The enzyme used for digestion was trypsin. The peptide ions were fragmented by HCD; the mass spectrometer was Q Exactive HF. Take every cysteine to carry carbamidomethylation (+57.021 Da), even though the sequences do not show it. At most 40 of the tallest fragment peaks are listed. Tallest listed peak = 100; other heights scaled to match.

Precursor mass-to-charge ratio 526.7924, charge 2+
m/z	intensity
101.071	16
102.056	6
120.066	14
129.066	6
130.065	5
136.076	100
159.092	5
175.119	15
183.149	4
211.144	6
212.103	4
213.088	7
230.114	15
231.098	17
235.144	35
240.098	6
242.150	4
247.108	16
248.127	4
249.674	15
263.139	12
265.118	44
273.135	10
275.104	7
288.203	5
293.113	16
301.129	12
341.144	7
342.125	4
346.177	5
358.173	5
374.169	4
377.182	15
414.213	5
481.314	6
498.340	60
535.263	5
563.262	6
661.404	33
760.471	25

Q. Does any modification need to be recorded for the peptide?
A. No modification to report.

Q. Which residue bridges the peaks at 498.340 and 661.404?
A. Subtraction gives 163.064, which matches the residue mass of tyrosine (Y) (163.063).

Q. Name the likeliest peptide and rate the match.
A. EYVYPLLR, confident

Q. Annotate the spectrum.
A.
ion	m/z
a1	102.056
imm. Y	136.076
y1	175.119
PL-CO internal	183.149
PL internal	211.144
YV-CO internal	235.144
y4++	249.674
YV internal	263.139
a2	265.118
b2-H2O	275.104
y2	288.203
b2	293.113
b3-H2O	374.169
y4-NH3	481.314
y4	498.340
y5	661.404
y6	760.471

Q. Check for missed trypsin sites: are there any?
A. No site was missed.

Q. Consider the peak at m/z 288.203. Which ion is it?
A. m/z 288.203 is due to y2, that is, the last 2 residues (LR), charge 1+.

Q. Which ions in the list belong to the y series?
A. y1, y2, y4, y5 and y6.

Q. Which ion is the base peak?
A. The ion observed at m/z 136.076 is imm. Y. It represents the immonium ion of tyrosine.